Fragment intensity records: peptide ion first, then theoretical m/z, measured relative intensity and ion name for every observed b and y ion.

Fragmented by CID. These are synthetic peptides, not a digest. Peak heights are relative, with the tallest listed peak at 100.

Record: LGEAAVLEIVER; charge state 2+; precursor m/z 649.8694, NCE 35
300.155 5 b3
304.162 15 y2
371.193 10 b4
403.230 24 y3
442.230 18 b5
516.314 31 y4
541.298 45 b6
564.817 4 y10++
645.357 14 y5
654.382 1 b7
758.441 100 y6
783.425 18 b8
857.509 66 y7
896.509 19 b9
928.546 33 y8
995.577 17 b10
999.583 14 y9
1124.620 8 b11
1128.626 2 y10
1185.647 2 y11

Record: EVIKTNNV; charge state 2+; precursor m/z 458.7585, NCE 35
229.118 17 b2
232.129 14 y2
286.176 2 b5++
342.202 17 b3
343.198 9 b6++
344.703 32 y6++
346.172 9 y3
394.237 3 y7++
400.219 34 b7++
447.220 38 y4
470.297 3 b4
571.345 2 b5
575.315 100 y5
685.388 2 b6
688.399 45 y6
787.467 2 y7
799.431 13 b7

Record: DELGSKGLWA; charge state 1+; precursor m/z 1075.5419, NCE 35
358.161 2 b3
415.182 5 b4
502.214 11 b5
574.335 13 y5
630.309 12 b6
661.367 8 y6
687.331 20 b7
718.388 17 y7
800.415 91 b8
831.472 29 y8
960.515 37 y9
986.494 100 b9

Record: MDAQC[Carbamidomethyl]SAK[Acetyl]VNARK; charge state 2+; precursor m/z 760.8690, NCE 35
247.075 3 b2
303.214 3 y2
318.112 4 b3
374.251 4 y3
446.170 4 b4
458.272 2 y8++
488.294 20 y4
538.287 5 y9++
587.362 18 y5
602.317 6 y10++
606.201 3 b5
637.835 100 y11++
687.816 5 b12++
693.233 1 b6
695.349 6 y12++
828.505 13 y7
915.537 26 y8
934.376 6 b8
1033.444 5 b9
1075.568 27 y9
1147.487 1 b10
1203.626 3 y10
1218.524 2 b11
1274.663 1 y11
1374.625 3 b12

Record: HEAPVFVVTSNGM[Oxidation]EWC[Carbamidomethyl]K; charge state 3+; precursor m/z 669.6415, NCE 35
218.103 1 b4++
267.109 2 b2
307.143 28 y2
338.146 1 b3
341.171 5 b6++
385.154 1 y5++
390.706 44 b7++
413.665 2 y6++
440.240 63 b8++
470.686 2 y7++
490.764 80 b9++
493.223 34 y3
514.202 10 y8++
534.267 14 b5
564.726 27 y9++
591.301 7 b11++
614.260 14 y10++
619.812 18 b12++
622.265 16 y4
663.794 11 y11++
681.336 33 b6
693.330 11 b13++
737.329 2 y12++
757.851 26 b14++
769.301 11 y5
780.404 53 b7
786.863 2 y13++
826.322 45 y6
835.389 2 y14++
850.891 49 b15++
870.908 2 y15++
879.472 34 b8
930.906 100 b16++
935.429 2 y16++
940.365 32 y7
980.520 9 b9
1027.397 30 y8
1067.552 2 b10
1128.445 24 y9
1227.513 5 y10
1238.616 1 b12

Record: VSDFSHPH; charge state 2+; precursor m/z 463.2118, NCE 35
156.077 5 y1
187.108 26 b2
253.130 32 y2
302.135 19 b3
312.648 6 y5++
370.162 47 y6++
385.677 1 b7++
390.188 11 y3
413.678 86 y7++
449.203 11 b4
477.220 42 y4
536.235 5 b5
624.289 46 y5
673.294 27 b6
739.316 100 y6
770.347 4 b7
826.348 39 y7

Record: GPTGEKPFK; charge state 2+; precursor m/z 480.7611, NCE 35
147.113 11 y1
155.081 8 b2
256.129 17 b3
260.168 2 y4++
294.181 10 y2
313.151 4 b4
324.689 1 y5++
353.200 5 y6++
391.234 57 y3
403.724 54 y7++
407.708 8 b8++
442.193 24 b5
452.250 95 y8++
519.329 36 y4
570.288 24 b6
648.372 19 y5
667.341 6 b7
705.393 100 y6
806.441 68 y7
814.409 54 b8

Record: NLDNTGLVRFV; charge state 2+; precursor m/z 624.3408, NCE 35
228.134 3 b2
265.155 14 y2
343.161 6 b3
345.719 2 y6++
396.242 3 y7++
421.256 50 y3
453.264 2 y8++
457.204 6 b4
492.267 18 b9++
510.777 31 y9++
520.324 28 y4
558.252 26 b5
565.801 100 b10++
567.319 46 y10++
615.273 93 b6
633.408 5 y5
690.430 26 y6
728.357 5 b7
791.477 13 y7
827.426 18 b8
905.520 11 y8
983.527 28 b9
1020.547 6 y9
1130.595 4 b10
1133.631 2 y10

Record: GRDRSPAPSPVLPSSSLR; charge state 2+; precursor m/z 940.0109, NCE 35
329.157 16 b3
462.267 1 y4
485.258 10 b4
617.339 3 b12++
646.352 4 y6
669.343 1 b6
740.380 3 b7
752.897 1 b15++
759.436 4 y7
775.936 37 y15++
796.413 4 b16++
833.450 41 y16++
837.433 1 b8
852.955 100 b17++
858.504 4 y8
911.500 34 y17++
924.465 8 b9
955.557 5 y9
1042.589 3 y10
1139.642 7 y11
1210.679 4 y12
1233.670 3 b12
1307.732 11 y13
1330.723 3 b13
1394.764 14 y14
1417.755 3 b14
1550.865 19 y15
1704.903 3 b17

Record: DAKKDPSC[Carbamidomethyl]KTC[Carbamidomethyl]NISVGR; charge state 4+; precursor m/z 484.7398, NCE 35
175.119 5 y1
187.071 3 b2
209.624 2 y4++
222.134 2 b4++
232.140 5 y2
266.166 1 y5++
279.648 10 b5++
315.166 1 b3
323.188 1 y6++
328.174 4 b6++
331.209 16 y3
345.519 2 y9+++
371.690 3 b7++
377.854 2 b10+++
398.862 3 y10+++
403.203 4 y7++
418.241 100 y4
427.873 4 y11+++
431.197 7 b11+++
443.261 9 b4
451.705 29 b8++
453.727 13 y8++
460.224 77 y12+++
469.211 27 b12+++
506.906 11 b13+++
515.753 3 b9++
517.774 21 y9++
531.325 12 y5
535.917 11 b14+++
541.264 16 y14+++
558.288 18 b5
566.277 2 b10++
568.940 7 b15+++
583.963 12 y15+++
587.947 4 b16+++
597.790 9 y10++
607.642 7 y16+++
641.306 13 y11++
645.368 6 y6
646.292 12 b11++
689.832 23 y12++
703.314 15 b12++
747.345 3 y13++
759.856 2 b13++
803.372 1 b14++
811.393 1 y14++